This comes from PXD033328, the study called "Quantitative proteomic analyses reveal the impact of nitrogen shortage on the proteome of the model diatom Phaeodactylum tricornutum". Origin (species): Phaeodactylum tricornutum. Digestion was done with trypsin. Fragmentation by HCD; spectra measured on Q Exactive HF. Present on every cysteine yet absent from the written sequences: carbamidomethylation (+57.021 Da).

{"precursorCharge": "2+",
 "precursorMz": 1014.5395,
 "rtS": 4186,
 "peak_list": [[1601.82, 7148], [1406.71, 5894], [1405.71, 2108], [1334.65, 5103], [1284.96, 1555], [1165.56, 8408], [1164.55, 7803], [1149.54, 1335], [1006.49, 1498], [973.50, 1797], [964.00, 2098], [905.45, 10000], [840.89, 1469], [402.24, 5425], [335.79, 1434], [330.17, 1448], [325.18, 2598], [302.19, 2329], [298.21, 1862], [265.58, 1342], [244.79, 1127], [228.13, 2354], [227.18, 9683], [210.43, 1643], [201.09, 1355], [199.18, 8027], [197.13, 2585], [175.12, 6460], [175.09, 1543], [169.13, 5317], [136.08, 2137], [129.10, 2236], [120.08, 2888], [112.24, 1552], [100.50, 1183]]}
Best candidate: LIAEPVAGISATPYQDNLR
ID confidence: 0.99
Modifications: none
Molecular formula: C90H146N24O29
Mass error: -2.1 ppm
Cleavages seen: 10 of 18
Source protein: UBC core domain-containing protein (PTTT1_LOCUS13986, A0A8J9X513)
Neutral mass: 2027.064 Da
Order taken from the database: P5-V6, G8-I9, S10-A11, P13-D16, N17-L18
Ions assigned: immonium Y (136.08), internal PV-CO (169.13), y1 (175.12), internal PV (197.13), a2 (199.18), internal AE (201.09), b2 (227.18), internal NL (228.13), b3 (298.21), internal PVAG (325.18), y3 (402.24), y7 (905.45), y8 (1006.49), y10 (1164.55), y10 M+1 (1165.56), y12 (1334.65), y13 (1405.71), y15 (1601.82)